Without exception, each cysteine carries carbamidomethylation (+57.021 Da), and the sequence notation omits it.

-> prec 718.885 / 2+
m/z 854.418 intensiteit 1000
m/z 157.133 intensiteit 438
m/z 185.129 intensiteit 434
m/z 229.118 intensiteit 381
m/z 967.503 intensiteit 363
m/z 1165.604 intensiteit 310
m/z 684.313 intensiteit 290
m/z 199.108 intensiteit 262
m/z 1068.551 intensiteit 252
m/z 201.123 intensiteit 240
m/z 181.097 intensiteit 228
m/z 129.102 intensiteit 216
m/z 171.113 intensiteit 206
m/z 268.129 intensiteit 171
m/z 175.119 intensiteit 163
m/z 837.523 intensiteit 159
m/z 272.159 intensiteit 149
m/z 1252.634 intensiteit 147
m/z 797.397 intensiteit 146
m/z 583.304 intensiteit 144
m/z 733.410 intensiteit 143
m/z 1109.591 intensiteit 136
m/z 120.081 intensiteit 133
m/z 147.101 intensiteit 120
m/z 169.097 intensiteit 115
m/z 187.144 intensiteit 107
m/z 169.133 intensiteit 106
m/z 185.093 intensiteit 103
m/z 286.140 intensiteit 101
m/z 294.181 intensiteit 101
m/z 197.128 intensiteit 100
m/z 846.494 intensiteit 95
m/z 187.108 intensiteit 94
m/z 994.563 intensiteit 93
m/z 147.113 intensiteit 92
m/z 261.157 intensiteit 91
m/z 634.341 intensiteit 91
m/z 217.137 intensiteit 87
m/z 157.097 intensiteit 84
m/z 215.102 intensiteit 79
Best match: ALSPTIGLSQMYR
Confidence: 0.99
Calculated monoisotopic mass: 1435.7493 Da
Explained intensity: 67%
Bond coverage: 8 of 12
Protein match: Uncharacterized protein (CHLRE_09g389150v5, A0A2K3DDM6)
Protein's organism: Chlamydomonas reinhardtii
Precursor neutral mass: 1435.755 Da
Residues whose order the peaks leave open: A1-L2, S9-Y12
Annotated peaks:
m/z 854.418 intensiteit 1000 "y7"
m/z 157.133 intensiteit 438 "a2"
m/z 185.129 intensiteit 434 "b2"
m/z 229.118 intensiteit 381 "?"
m/z 967.503 intensiteit 363 "y8"
m/z 1165.604 intensiteit 310 "y10"
m/z 684.313 intensiteit 290 "y5"
m/z 199.108 intensiteit 262 "internal PT"
m/z 1068.551 intensiteit 252 "y9"
m/z 201.123 intensiteit 240 "internal LS"
m/z 181.097 intensiteit 228 "internal PT-H2O"
m/z 129.102 intensiteit 216 "?"
m/z 171.113 intensiteit 206 "internal IG"
m/z 268.129 intensiteit 171 "internal SPT-H2O"
m/z 175.119 intensiteit 163 "y1"
m/z 837.523 intensiteit 159 "?"
m/z 272.159 intensiteit 149 "b3"
m/z 1252.634 intensiteit 147 "y11"
m/z 797.397 intensiteit 146 "y6"
m/z 583.304 intensiteit 144 "y10++"
m/z 733.410 intensiteit 143 "?"
m/z 1109.591 intensiteit 136 "?"
m/z 120.081 intensiteit 133 "?"
m/z 147.101 intensiteit 120 "?"
m/z 169.097 intensiteit 115 "?"
m/z 187.144 intensiteit 107 "?"
m/z 169.133 intensiteit 106 "?"
m/z 185.093 intensiteit 103 "internal SP"
m/z 286.140 intensiteit 101 "internal SPT"
m/z 294.181 intensiteit 101 "?"
m/z 197.128 intensiteit 100 "?"
m/z 846.494 intensiteit 95 "?"
m/z 187.108 intensiteit 94 "?"
m/z 994.563 intensiteit 93 "?"
m/z 147.113 intensiteit 92 "?"
m/z 261.157 intensiteit 91 "?"
m/z 634.341 intensiteit 91 "?"
m/z 217.137 intensiteit 87 "?"
m/z 157.097 intensiteit 84 "internal SP-CO"
m/z 215.102 intensiteit 79 "?"

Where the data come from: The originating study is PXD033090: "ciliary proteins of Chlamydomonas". Species sampled: Chlamydomonas reinhardtii. Experimental condition: strain: 21gr (CC-1690, mt+); genotype: wild type; material: cilia. Digestion was done with trypsin. Mass spectrometer Q Exactive HF, fragmentation HCD.